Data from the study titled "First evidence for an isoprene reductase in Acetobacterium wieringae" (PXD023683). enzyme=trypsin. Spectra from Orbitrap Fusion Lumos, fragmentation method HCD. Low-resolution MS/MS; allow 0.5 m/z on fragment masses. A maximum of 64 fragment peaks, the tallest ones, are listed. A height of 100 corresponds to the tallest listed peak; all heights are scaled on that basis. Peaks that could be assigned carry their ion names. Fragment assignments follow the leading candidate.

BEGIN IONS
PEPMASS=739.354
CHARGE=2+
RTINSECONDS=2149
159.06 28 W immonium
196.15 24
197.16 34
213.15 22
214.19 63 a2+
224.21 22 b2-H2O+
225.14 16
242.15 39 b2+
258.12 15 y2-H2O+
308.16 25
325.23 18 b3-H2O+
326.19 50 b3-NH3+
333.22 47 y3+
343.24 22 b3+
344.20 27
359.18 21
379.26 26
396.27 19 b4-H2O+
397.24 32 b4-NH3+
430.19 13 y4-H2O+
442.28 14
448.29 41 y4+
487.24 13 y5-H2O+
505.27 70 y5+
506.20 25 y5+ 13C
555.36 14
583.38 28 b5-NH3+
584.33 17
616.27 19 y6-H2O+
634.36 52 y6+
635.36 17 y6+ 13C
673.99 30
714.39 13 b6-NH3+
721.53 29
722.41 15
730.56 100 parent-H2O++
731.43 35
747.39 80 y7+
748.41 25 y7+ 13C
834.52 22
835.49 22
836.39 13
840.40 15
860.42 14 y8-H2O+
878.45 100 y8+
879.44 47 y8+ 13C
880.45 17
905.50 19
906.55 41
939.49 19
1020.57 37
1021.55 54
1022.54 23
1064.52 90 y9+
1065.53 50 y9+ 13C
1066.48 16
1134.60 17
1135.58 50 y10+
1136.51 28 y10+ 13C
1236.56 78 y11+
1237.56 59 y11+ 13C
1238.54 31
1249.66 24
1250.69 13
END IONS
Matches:
1. QLTAWMLEGN(+0.98)GEK | almost certain, 98%
Mods: deamidation on N10 | Monoisotopic mass: 1476.6919 Da | Explained intensity: 65% | Backbone bonds with an ion: 9 of 12 | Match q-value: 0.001 | Stretches of unproven order: Q1-L2, G11-K13